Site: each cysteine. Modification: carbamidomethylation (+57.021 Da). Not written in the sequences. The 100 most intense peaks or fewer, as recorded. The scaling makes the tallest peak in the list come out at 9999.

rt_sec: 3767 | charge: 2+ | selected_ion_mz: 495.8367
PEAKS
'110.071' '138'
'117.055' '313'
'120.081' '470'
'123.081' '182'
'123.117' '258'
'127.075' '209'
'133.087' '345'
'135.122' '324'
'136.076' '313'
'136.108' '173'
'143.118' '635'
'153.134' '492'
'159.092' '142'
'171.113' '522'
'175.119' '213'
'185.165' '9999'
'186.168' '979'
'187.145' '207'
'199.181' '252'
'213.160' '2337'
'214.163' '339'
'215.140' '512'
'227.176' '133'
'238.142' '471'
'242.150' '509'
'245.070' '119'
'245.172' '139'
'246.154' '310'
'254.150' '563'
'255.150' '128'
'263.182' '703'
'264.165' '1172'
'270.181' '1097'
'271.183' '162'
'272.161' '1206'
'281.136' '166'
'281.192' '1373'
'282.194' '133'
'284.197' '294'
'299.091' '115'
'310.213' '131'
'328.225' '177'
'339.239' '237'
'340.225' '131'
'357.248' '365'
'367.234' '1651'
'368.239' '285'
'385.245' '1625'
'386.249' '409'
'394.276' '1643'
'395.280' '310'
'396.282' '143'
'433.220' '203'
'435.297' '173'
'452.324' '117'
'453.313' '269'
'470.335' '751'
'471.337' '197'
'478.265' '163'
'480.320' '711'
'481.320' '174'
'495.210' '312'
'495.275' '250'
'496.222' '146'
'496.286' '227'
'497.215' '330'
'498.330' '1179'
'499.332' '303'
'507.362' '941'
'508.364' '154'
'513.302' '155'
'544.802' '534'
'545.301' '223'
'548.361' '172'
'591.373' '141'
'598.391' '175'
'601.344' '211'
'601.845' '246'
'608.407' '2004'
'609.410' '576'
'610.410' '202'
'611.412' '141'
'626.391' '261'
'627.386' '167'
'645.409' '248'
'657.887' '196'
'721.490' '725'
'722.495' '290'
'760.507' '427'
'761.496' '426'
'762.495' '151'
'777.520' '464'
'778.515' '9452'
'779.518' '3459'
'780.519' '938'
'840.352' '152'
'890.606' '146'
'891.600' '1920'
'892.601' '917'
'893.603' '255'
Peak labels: y1 +K(+6) (153.13), y2 +Q (281.19), y3 +L (394.28), y4 +L (507.36), y5 +T (608.41), y6 +L (721.49), y7 +G (778.52), y8 +L (891.60), b2 +VL (213.16), b3 +G (270.18), y1-H2O (135.12), y1-NH3 (136.11), y2-H2O (263.18), y2-NH3 (264.17), y7-H2O (760.51), a2 (185.17), int LG-CO (143.12), int LG (171.11), int LT-CO (187.15), int LL-CO (199.18), int LT (215.14), int LL (227.18), int LQ (242.15), int GLT-H2O (254.15), int GLT (272.16), int LGL (284.20), int LTL-H2O (310.21), int LTL (328.23), int LGLT (385.25), a2 13C (186.17), b2 13C (214.16), b3 13C (271.18), y2 13C (282.19), int LGLT 13C (386.25), y3 13C (395.28), y3 13C2 (396.28), y4 13C (508.36), y5 13C (609.41), y5 13C2 (610.41), y5 13C3 (611.41), y6 13C (722.50), y7 13C (779.52), y7 13C2 (780.52), y8 13C (892.60), y8 13C2 (893.60)
Peptide matches:
1) VLGLTLLQK(+6) (confidence 0.99)
Modified residues: a heavy SILAC label on K9 | Error: +0.8 ppm | Intensity explained: 76% | Cleavages seen: 8 of 8 | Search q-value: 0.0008 | Species: Mus musculus | Observed mass: 989.659 Da | Stretches of unproven order: none

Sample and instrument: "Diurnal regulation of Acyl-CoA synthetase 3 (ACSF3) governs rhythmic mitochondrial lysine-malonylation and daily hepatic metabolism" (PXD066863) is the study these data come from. The sample material stems from Mus musculus. Sample details: material: liver; genotype: Acsf3 knockdown (sh-Acsf3); time: 21 hour; extract: anti-malonyl-lysine antibody enrichment; spike-in: heavy SILAC liver reference mix. The proteins underwent trypsin digestion. Spectra were recorded on Orbitrap Exploris 480 using HCD fragmentation.